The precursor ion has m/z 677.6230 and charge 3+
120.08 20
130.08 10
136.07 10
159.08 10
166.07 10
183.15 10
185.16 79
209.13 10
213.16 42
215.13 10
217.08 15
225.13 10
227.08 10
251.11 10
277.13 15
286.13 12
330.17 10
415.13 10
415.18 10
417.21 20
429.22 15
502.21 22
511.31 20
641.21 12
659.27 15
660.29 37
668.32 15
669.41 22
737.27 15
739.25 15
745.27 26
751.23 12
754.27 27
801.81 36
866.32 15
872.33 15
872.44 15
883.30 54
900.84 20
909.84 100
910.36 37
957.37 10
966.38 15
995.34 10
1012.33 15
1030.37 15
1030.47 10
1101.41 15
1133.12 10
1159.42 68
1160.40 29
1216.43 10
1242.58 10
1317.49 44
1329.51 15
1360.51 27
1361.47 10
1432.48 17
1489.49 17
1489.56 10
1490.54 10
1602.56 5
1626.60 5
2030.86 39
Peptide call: VISELGDSAFEDQC(gsh)GR (probable, 85%)
Mods: glutathionylation on C14 | Chemical formula: C81H127N23O34S2 | Monoisotopic mass: 2029.8357 Da | Error: +5.6 ppm | Intensity explained: 46% | Bonds covered: 9 of 15 | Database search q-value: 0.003
What each peak is: 883.30 (y5) | 1012.33 (y6 +E) | 1159.42 (y7 +F) | 1317.49 (y9 +SA) | 1489.56 (y11 +GD) | 745.27 (y11²⁺) | 801.81 (y12²⁺ +L) | 866.32 (y13²⁺ +E) | 909.84 (y14²⁺ +S) | 966.38 (y15²⁺ +I) | 213.16 (b2 +VI) | 872.44 (b9) | 995.34 (y6-NH3) | 900.84 (y14-H2O²⁺) | 185.16 (a2) | 217.08 (SE internal) | 415.18 (ELGD internal) | 120.08 (imm. F)

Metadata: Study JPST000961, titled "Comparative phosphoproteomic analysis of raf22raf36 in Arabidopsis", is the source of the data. The specimen is from Arabidopsis thaliana. The proteins underwent trypsin digestion. Mass spectrometer used: TripleTOF 5600.